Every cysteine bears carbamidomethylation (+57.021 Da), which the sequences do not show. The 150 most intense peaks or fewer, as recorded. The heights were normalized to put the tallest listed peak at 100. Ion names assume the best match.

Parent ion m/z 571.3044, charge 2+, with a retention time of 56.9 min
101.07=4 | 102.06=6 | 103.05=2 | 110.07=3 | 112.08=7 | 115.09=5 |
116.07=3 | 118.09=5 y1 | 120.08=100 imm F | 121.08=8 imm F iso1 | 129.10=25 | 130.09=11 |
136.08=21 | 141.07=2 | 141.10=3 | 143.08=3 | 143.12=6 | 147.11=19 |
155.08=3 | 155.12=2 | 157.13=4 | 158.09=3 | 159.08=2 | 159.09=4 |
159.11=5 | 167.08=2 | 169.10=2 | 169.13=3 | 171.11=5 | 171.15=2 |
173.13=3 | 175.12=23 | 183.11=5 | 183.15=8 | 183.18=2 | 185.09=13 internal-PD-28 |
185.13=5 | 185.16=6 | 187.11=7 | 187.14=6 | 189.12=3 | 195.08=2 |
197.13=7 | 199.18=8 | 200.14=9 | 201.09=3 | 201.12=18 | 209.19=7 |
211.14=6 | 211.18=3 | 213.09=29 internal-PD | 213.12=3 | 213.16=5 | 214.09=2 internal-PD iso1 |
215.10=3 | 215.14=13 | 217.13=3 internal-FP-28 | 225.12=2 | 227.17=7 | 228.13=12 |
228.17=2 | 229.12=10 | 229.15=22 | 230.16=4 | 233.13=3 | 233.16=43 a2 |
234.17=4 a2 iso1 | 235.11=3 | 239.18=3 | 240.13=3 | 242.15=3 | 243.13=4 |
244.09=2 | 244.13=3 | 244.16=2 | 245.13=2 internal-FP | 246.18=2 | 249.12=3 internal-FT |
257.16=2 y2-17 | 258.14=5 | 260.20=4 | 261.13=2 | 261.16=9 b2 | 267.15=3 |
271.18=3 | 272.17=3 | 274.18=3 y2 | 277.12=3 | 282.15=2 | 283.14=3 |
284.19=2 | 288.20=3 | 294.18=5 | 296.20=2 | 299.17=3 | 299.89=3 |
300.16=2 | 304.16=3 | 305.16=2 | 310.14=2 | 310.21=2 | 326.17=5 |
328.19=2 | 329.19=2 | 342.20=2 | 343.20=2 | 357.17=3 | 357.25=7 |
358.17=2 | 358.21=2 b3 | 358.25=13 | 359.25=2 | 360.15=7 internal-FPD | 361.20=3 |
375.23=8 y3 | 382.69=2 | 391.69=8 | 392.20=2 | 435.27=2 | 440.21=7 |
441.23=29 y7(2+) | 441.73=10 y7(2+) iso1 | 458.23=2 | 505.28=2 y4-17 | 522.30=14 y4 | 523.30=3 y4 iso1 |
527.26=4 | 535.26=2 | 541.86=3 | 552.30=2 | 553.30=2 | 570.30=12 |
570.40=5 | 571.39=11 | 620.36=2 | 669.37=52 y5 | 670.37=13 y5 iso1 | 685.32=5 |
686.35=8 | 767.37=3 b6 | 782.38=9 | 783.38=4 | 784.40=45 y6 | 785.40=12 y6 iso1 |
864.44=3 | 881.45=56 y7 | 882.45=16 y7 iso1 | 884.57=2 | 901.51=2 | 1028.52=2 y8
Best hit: LFPDFFTRV (99%)
Calculated monoisotopic mass: 1140.5968 Da; Protein's organism: Homo sapiens; Precursor neutral mass: 1140.594 Da

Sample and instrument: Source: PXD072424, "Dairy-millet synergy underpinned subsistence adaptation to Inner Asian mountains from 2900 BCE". organism=Homo sapiens. Peptides were produced with trypsin as the protease. The peptides were measured on Q Exactive HF.